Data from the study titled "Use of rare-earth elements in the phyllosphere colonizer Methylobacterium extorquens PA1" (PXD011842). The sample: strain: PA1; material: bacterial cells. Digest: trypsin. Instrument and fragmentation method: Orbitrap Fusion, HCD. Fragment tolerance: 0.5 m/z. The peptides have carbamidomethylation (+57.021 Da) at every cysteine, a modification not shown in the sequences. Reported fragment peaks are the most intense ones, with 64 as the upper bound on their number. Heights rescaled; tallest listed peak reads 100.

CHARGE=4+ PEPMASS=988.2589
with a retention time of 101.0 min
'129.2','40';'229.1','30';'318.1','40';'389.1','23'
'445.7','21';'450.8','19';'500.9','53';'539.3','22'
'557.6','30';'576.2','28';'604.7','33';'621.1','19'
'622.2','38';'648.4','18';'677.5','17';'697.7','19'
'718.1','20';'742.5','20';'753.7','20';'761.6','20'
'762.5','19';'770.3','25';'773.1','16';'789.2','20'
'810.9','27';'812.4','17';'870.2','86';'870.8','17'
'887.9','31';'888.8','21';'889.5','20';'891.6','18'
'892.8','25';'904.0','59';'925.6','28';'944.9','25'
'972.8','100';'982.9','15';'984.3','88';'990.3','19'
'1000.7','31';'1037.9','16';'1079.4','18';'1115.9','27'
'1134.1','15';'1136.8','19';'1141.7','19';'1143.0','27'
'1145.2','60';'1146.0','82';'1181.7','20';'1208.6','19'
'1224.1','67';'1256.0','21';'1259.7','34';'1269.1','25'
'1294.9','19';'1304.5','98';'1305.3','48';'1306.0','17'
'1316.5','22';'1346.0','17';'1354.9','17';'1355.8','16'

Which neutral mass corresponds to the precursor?
Computed: 3949.006 Da. Method: (m/z − 1.00728) × 4.

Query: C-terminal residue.
R, that is, arginine.

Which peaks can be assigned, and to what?
y7 at 742.5 | y8 at 889.5 | y8++ at 445.7 | y10 at 1181.7 | y11 at 1294.9 | y12++ at 697.7 | y20++ at 1143.0 | y22++ at 1256.0 | y23++ at 1304.5 | y23+++ at 870.2 | y24++ at 1354.9 | b3 at 318.1 | b10 at 1000.7 | b10++ at 500.9 | b11++ at 557.6 | b12++ at 622.2 | b21++ at 1136.8 | b35+++ at 1259.7 | y24-H2O++ at 1346.0 | b18-H2O++ at 925.6

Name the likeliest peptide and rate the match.
GLM[Oxidation]AKPSGEIIETPIISNFKEGLDVLEYFNSTHGAR
Conf.: confident, 99%
Not ruled out: none

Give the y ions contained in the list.
y7, y8, y10, y11, y12, y20, y22, y23 and y24.

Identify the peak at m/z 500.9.
The ion observed at m/z 500.9 is b10++. It represents the first 10 residues (GLMAKPSGEI), charge 2+.

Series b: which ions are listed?
b3, b10, b11, b12, b21 and b35.

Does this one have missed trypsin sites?
1, on the C-terminal side of K20.